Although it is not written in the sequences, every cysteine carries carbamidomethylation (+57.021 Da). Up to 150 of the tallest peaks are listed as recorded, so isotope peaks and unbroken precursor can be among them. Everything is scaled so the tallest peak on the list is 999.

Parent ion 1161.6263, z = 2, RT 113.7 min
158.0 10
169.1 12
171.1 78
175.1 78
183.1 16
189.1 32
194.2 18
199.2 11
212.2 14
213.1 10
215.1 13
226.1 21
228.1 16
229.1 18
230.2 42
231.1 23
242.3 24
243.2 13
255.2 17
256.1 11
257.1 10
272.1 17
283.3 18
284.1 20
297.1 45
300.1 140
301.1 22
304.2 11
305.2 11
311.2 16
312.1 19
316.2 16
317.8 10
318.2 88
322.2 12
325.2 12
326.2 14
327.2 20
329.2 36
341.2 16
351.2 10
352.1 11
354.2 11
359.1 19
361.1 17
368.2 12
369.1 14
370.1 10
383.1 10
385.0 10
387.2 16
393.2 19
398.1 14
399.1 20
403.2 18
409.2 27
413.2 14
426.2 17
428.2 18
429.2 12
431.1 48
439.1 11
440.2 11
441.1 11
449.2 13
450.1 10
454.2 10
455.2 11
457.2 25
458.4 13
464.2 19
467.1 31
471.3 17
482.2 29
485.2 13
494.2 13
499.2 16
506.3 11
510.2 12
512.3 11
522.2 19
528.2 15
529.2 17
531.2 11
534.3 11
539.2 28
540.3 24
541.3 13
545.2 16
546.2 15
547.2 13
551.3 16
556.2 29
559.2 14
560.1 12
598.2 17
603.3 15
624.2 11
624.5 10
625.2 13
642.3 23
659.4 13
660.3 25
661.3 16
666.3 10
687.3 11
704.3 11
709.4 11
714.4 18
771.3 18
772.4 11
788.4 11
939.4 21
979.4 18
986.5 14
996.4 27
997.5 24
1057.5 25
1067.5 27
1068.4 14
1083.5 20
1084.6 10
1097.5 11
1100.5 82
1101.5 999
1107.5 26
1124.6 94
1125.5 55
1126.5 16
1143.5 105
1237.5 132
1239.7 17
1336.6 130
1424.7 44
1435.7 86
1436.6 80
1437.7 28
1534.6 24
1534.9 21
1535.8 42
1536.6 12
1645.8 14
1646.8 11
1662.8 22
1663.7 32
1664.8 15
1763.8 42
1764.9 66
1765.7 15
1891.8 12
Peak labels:
mz,ion
175.1,y1
939.4,y9
996.4,y10
1124.6,y12
1237.5,y13
1336.6,y14
1435.7,y15
1662.8,y17
1763.8,y18
189.1,b2
318.2,b3
431.1,b4
660.3,b6
1107.5,y12-NH3
171.1,b2-H2O
300.1,b3-H2O
642.3,b6-H2O
1057.5,a10
1125.5,y12 M+1
1436.6,y15 M+1
Best candidate: STEIKTQVVVLGAGPAGYSAAFR
Probability correct: 99%
Source protein: Dihydrolipoyl dehydrogenase (lpdA, P0A9P2); Location: 2-24; Taxon: Escherichia coli; Residues the ladder does not order: S1-T2, Q7-V8, G12-A13, P15-F22

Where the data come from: Sampled organism(s): Escherichia coli. Protease for the digest: trypsin. The instrument in this experiment was Orbitrap Fusion Lumos. Fragments were measured at unit resolution, so match them within 0.5 m/z.